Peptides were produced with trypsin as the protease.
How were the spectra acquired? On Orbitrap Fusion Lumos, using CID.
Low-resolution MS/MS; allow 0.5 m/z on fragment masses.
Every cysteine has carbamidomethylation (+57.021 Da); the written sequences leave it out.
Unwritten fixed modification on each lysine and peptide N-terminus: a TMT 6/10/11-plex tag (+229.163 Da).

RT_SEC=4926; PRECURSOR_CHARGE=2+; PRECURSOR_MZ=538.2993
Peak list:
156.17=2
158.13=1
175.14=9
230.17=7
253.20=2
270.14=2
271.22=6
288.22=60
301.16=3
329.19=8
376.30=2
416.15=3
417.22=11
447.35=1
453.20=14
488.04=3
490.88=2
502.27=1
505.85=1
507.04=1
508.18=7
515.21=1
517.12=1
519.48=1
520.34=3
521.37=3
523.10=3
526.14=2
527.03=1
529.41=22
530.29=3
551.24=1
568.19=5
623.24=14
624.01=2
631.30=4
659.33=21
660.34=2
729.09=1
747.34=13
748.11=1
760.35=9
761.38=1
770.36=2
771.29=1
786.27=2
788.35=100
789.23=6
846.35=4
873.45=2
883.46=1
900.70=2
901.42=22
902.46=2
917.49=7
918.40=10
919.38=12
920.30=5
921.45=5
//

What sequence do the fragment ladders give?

The precursor's neutral mass is 1074.584 Da, given m/z 538.2993 and charge 2+.

The y ions, taken from the C-terminus, build up from water plus a proton (19.018):
y1 175.14: +156.12 = R
y2 288.22: +113.08 = L/I
y3 417.22: +129.00 = E
y ion 747.34: +330.12 = a gap that this step does not resolve
Gap between the last y ion and the whole peptide (MH+): 328.25 = V with the terminal +229.16

The b ions, taken from the N-terminus, build up from a proton (1.007):
b1 329.19: +328.18 = V with the terminal +229.16
b2 416.15: +86.96 = S
b4 659.33: +243.18 = maybe D + Q, or E + N, or G + W, or R + S; order not shown
b5 788.35: +129.02 = E
b6 901.42: +113.07 = L/I
Subtract the last b ion from the whole peptide (MH+, less water): 156.16 = R

The steps fix VS[243.18 Da]ELR, where a mass stands for residues that they leave open. L is written for L/I.

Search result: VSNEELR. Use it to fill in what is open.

243.18 = NE (calculated 243.086)
Its calculated mass is 1074.587 Da, and the precursor gives 1074.584.

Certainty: 0.99
Ion assignments:
m/z 175.14: y1
m/z 271.22: y2-NH3
m/z 288.22: y2
m/z 301.16: a1
m/z 329.19: b1
m/z 416.15: b2
m/z 417.22: y3
m/z 529.41: precursor-H2O 2+
m/z 631.30: a4
m/z 659.33: b4
m/z 747.34: y6
m/z 760.35: a5
m/z 788.35: b5
m/z 789.23: b5 isotope
m/z 901.42: b6
m/z 902.46: b6 isotope